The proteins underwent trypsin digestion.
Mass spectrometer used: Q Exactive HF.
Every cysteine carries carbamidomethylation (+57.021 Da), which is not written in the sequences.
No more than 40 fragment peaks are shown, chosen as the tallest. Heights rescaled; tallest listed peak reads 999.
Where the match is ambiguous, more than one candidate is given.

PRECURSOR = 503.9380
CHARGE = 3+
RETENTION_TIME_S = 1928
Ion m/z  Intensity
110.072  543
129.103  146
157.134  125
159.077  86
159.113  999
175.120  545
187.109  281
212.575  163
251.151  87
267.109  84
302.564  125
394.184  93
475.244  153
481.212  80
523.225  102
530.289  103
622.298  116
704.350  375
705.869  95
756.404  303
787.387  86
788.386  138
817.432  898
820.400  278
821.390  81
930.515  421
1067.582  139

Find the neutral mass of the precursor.
Mass (neutral) 1508.792 Da, computed as (m/z − 1.00728) × 3.

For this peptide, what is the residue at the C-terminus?
Arginine (R)

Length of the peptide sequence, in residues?
Residue count: 13.

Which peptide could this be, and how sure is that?
VSANAHIITQYHR (almost certain, 99%)

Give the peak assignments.
a2: 159.113
y6: 817.432
y1: 175.120
Imm-H: 110.072
y7: 930.515
y5: 704.350
b2: 187.109
y3: 475.244
y8: 1067.582
y12^2: 705.869
int ANAH: 394.184
int HI: 251.151
int SA: 159.077
Probable co-eluting peptide: HEQGAVVAADAHFR, 3+, precursor 503.25. Ions: b2 267.109, b5 523.225, y4 530.289, b6 622.298, y7 787.387